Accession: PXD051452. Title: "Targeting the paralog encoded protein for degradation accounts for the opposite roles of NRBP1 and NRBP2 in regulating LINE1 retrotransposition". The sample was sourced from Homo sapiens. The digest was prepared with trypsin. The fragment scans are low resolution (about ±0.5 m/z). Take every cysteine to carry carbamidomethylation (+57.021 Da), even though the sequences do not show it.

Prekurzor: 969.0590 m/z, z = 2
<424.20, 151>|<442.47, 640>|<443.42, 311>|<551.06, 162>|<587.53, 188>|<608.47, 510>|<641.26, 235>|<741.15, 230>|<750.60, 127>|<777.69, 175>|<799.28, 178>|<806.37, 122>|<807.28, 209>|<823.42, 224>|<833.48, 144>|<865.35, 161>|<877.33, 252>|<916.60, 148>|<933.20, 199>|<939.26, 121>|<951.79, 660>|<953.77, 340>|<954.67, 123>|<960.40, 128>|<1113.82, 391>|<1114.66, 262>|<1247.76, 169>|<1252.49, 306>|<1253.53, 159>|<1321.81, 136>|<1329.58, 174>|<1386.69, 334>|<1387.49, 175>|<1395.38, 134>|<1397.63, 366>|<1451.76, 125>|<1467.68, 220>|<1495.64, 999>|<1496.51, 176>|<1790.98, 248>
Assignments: y4 = 442.47, y10 = 1113.82, y12 +SE = 1329.58, y13 +G = 1386.69, y14++ +L = 750.60, b5 = 551.06, b6 +G = 608.47, b14 = 1495.64, b17 +PVV = 1790.98, y4-H2O = 424.20, b8-H2O = 806.37, b8-NH3 = 807.28, y10 M+1 = 1114.66, y13 M+1 = 1387.49, b14 M+1 = 1496.51
Top hit: [Delta:H(2)C(2)]-VLQALGSEPIQYAVPVVK
Reliability: possible
Other candidates: nothing close
Observed mass: 1936.103 Da